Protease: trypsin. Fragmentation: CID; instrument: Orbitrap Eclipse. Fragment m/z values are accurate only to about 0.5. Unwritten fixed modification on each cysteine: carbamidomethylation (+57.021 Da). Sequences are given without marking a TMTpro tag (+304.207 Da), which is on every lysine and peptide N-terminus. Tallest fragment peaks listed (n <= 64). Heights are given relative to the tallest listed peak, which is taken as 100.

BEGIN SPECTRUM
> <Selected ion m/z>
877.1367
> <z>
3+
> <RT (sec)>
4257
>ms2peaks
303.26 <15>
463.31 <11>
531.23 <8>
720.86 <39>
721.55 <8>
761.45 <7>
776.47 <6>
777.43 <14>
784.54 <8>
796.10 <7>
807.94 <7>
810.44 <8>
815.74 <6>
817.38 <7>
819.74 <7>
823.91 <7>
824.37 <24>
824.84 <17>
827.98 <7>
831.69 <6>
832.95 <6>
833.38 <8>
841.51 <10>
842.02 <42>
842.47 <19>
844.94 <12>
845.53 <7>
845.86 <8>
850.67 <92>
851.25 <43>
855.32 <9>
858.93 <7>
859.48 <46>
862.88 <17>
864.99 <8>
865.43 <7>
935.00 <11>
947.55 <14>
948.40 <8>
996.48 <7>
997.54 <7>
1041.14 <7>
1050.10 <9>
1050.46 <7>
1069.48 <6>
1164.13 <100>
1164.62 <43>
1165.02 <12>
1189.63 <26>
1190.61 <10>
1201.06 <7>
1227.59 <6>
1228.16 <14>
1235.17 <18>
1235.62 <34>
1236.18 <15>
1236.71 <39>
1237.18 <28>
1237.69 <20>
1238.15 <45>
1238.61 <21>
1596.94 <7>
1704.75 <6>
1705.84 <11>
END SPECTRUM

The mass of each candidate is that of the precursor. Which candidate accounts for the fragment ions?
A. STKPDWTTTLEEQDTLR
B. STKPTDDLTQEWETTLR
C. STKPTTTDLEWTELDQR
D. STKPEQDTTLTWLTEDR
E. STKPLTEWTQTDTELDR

STKPTTTDLEWTELDQR, labeled C.

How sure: near certain
Fragment annotation: 303.26 (y2) | 531.23 (y4) | 761.45 (y6) | 947.55 (y7) | 1189.63 (y9) | 1704.75 (y14) | 1069.48 (y15^2+) | 463.31 (b3^2+) | 720.86 (b8^2+) | 777.43 (b9^2+) | 842.02 (b10^2+) | 935.00 (b11^2+) | 1050.10 (b13^2+) | 1164.13 (b15^2+) | 1228.16 (b16^2+) | 832.95 (b10-18^2+) | 1041.14 (b13-18^2+) | 948.40 (y7 M+1) | 1190.61 (y9 M+1)